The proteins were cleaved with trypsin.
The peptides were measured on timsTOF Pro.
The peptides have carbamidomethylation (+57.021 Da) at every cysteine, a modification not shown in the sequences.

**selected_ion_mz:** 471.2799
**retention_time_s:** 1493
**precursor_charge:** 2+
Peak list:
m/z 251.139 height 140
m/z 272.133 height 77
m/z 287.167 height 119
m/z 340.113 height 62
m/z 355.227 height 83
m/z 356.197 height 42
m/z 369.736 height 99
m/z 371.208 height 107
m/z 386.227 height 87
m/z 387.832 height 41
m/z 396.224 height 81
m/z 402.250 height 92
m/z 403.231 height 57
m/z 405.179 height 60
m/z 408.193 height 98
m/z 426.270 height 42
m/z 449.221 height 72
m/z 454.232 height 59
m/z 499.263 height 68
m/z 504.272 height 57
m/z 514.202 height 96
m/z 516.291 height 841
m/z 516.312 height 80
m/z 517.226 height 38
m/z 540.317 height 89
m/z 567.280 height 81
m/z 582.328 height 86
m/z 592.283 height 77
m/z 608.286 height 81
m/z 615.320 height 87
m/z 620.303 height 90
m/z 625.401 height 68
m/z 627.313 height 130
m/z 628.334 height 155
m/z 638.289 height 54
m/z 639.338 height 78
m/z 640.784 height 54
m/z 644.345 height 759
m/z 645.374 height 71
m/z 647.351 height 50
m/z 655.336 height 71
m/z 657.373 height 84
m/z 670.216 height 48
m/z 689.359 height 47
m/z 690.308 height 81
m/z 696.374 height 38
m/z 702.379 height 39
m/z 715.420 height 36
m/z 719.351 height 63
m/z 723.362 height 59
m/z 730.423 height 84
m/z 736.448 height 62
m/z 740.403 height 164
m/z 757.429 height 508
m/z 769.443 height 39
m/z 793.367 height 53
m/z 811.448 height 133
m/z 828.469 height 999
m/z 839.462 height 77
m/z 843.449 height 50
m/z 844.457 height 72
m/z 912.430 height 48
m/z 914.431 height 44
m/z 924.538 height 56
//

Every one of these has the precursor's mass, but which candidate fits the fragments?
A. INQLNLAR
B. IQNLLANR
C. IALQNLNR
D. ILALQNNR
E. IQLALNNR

C

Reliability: 0.99
Marked peaks:
| m/z | ion |
|---|---|
| 272.133 | y2-NH3+ |
| 402.250 | y3+ |
| 426.270 | b4+ |
| 499.263 | y4-NH3+ |
| 516.291 | y4+ |
| 540.317 | b5+ |
| 627.313 | y5-NH3+ |
| 644.345 | y5+ |
| 740.403 | y6-NH3+ |
| 757.429 | y6+ |
| 811.448 | y7-NH3+ |
| 828.469 | y7+ |